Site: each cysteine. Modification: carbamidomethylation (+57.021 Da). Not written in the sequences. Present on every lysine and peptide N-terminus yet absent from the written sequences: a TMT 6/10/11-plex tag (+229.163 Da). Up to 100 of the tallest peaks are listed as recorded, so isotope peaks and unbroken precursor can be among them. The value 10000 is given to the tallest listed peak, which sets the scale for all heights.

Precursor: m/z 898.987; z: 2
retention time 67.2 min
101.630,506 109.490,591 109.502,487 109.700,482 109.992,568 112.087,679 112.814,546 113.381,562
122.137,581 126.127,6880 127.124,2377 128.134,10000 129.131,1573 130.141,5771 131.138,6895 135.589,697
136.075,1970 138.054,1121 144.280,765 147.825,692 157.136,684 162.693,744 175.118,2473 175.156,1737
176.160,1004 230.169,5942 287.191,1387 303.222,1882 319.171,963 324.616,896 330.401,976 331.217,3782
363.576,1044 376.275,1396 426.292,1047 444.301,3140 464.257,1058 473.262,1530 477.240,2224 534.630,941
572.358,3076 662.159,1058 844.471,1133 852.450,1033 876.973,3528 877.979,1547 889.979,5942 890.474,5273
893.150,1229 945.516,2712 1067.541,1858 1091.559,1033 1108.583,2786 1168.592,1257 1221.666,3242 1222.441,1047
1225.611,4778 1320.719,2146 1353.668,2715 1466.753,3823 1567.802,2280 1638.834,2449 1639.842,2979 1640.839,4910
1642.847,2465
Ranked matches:
- TLQGTNTYLVGTGSR, firm
Monoisotopic mass: 1795.9631 Da | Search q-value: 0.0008 | Source protein: Endoribonuclease LACTB2 (LACTB2, A0ABI7W6X0) | Protein positions: 27-41 | Cleavage: one end was not made by the enzyme | Residues whose order the peaks leave open: G11-T12, G13-S14
Peaks accounted for: y(1) = 175.118; y(3) = 319.171; y(5) = 477.240; y(8) = 852.450; y(10) = 1067.541; y(11) = 1168.592; y(12) = 1225.611; y(13) = 1353.668; y(14) = 1466.753; b(1) = 331.217; b(2) = 444.301; b(3) = 572.358; b(6) = 844.471; b(7) = 945.516; b(8) = 1108.583; b(9) = 1221.666; b(10) = 1320.719; b(2)-H2O = 426.292; b(8)-NH3 = 1091.559; a(1) = 303.222; prec-H2O^2 = 889.979; R-NH3 immonium = 112.087; Y immonium = 136.075; whole tag = 230.169; tag reporter = 126.127; tag reporter = 127.124; tag reporter = 128.134; tag reporter = 129.131; tag reporter = 130.141; tag reporter = 131.138; prec-H2O^2+i = 890.474

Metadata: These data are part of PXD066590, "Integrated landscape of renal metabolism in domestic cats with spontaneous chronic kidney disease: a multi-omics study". Sample from Felis catus. Recorded for this sample: material: kidney cortex. Enzymatic digestion was performed using trypsin. The measurements were made on Orbitrap Fusion Lumos.